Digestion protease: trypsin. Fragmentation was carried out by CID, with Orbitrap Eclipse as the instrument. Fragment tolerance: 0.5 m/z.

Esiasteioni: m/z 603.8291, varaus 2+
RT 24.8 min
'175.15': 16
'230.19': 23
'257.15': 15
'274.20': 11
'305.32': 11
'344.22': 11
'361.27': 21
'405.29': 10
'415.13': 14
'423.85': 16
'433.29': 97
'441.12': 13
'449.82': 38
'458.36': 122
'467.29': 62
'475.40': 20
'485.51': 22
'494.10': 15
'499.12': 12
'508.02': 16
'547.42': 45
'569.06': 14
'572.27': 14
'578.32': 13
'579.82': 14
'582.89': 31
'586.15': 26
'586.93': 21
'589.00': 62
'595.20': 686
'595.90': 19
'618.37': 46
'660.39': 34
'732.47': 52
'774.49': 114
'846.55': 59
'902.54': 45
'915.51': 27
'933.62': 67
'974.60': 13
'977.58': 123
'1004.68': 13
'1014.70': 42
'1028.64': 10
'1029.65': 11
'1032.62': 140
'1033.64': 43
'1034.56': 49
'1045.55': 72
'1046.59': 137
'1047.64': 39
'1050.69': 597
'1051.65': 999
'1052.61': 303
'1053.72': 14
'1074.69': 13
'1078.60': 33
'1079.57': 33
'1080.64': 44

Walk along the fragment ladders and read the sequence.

Precursor record: m/z 603.8291 | charge 2+ | neutral mass 1205.644 Da.

The y series is read from the C-terminus and starts from water plus a proton (19.018):
y? 361.27: +342.25 = a mass that would fit R + W
y? 660.39: +299.12 = a mass that would fit L/I + W
y? 774.49: +114.10 = N
Taking the last y ion from MH+ leaves 432.16 = Q with the terminal +304.21

b ladder as read from the N-terminus, with a proton (1.007) as the base:
b1 433.29: +432.28 = Q with the terminal +304.21
b2 547.42: +114.13 = N
b3 618.37: +70.95 = A
b4 732.47: +114.10 = N
b5 846.55: +114.08 = N
b6 933.62: +87.07 = S
b7 1032.62: +99.00 = V
Last b -> MH+ - H2O (whole peptide): 156.02 = R

The matching sequence is [+304.2071]-QNANNSVR, which has a calculated mass of 1205.644 Da.

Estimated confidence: almost certain
Annotated peaks:
y3	361.27
y6	660.39
y7	774.49
b1	433.29
b2	547.42
b3	618.37
b4	732.47
b5	846.55
b6	933.62
b7	1032.62
y4-NH3	458.36
b6-H2O	915.51
b7-H2O	1014.70
prec-H2O^2	595.20
b7 13C	1033.64